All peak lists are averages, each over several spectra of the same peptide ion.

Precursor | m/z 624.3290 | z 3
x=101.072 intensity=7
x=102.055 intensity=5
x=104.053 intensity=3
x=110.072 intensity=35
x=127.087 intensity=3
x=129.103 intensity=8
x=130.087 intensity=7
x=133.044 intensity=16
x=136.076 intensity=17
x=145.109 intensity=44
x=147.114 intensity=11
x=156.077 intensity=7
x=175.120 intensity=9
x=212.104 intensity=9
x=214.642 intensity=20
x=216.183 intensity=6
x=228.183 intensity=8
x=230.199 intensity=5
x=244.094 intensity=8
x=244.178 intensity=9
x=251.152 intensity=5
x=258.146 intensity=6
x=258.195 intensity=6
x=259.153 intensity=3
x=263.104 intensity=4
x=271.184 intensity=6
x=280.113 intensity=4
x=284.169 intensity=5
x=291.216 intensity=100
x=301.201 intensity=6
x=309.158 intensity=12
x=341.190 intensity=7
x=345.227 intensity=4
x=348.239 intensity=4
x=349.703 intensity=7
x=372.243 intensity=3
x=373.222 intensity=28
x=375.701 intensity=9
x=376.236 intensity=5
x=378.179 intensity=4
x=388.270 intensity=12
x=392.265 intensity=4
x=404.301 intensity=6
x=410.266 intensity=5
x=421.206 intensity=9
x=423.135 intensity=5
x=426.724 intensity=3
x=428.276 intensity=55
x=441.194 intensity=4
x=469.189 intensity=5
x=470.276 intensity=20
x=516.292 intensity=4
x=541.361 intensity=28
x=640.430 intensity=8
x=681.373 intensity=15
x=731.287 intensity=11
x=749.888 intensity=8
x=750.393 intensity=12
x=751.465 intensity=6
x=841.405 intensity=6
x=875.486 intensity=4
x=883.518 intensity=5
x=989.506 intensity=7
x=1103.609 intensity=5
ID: [iTRAQ4plex]-VEPPNC[Carbamidomethyl]FDQVLHK[iTRAQ4plex]
Estimated confidence: very high, 99%
Modifications: an iTRAQ 4-plex tag on the N-terminus, carbamidomethylation on C6 and an iTRAQ 4-plex tag on K13
Chemical formula: C78[13C]6H131N21[15N]2O23S
Theoretical neutral mass: 1869.9651 Da
Cleavages seen: 10 of 12
Taxon: Plasmodium falciparum
What each peak is:
x=101.072 intensity=7 assignment=immonium Q
x=102.055 intensity=5 assignment=immonium E
x=104.053 intensity=3 assignment=?
x=110.072 intensity=35 assignment=immonium H
x=127.087 intensity=3 assignment=?
x=129.103 intensity=8 assignment=?
x=130.087 intensity=7 assignment=?
x=133.044 intensity=16 assignment=immonium C(cam)
x=136.076 intensity=17 assignment=?
x=145.109 intensity=44 assignment=cleaved tag
x=147.114 intensity=11 assignment=?
x=156.077 intensity=7 assignment=?
x=175.120 intensity=9 assignment=?
x=212.104 intensity=9 assignment=int. PN
x=214.642 intensity=20 assignment=y2^2
x=216.183 intensity=6 assignment=a1
x=228.183 intensity=8 assignment=?
x=230.199 intensity=5 assignment=?
x=244.094 intensity=8 assignment=int. DQ
x=244.178 intensity=9 assignment=b1
x=251.152 intensity=5 assignment=int. LH
x=258.146 intensity=6 assignment=?
x=258.195 intensity=6 assignment=?
x=259.153 intensity=3 assignment=?
x=263.104 intensity=4 assignment=int. FD
x=271.184 intensity=6 assignment=y3^2
x=280.113 intensity=4 assignment=?
x=284.169 intensity=5 assignment=?
x=291.216 intensity=100 assignment=y1
x=301.201 intensity=6 assignment=?
x=309.158 intensity=12 assignment=int. PPN
x=341.190 intensity=7 assignment=?
x=345.227 intensity=4 assignment=a2
x=348.239 intensity=4 assignment=?
x=349.703 intensity=7 assignment=?
x=372.243 intensity=3 assignment=?
x=373.222 intensity=28 assignment=b2
x=375.701 intensity=9 assignment=?
x=376.236 intensity=5 assignment=y5-NH3^2
x=378.179 intensity=4 assignment=?
x=388.270 intensity=12 assignment=?
x=392.265 intensity=4 assignment=?
x=404.301 intensity=6 assignment=?
x=410.266 intensity=5 assignment=y2-H2O
x=421.206 intensity=9 assignment=?
x=423.135 intensity=5 assignment=int. C[Carbamidomethyl]FD
x=426.724 intensity=3 assignment=?
x=428.276 intensity=55 assignment=y2
x=441.194 intensity=4 assignment=?
x=469.189 intensity=5 assignment=int. PPNC[Carbamidomethyl]
x=470.276 intensity=20 assignment=b3
x=516.292 intensity=4 assignment=?
x=541.361 intensity=28 assignment=y3
x=640.430 intensity=8 assignment=y4
x=681.373 intensity=15 assignment=b5
x=731.287 intensity=11 assignment=int. PPNC[Carbamidomethyl]FD
x=749.888 intensity=8 assignment=y11^2
x=750.393 intensity=12 assignment=y11^2 M+1
x=751.465 intensity=6 assignment=y5-NH3
x=841.405 intensity=6 assignment=b6
x=875.486 intensity=4 assignment=?
x=883.518 intensity=5 assignment=y6
x=989.506 intensity=7 assignment=?
x=1103.609 intensity=5 assignment=?

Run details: The sample was prepared from Plasmodium falciparum. Peptide fragmentation: HCD.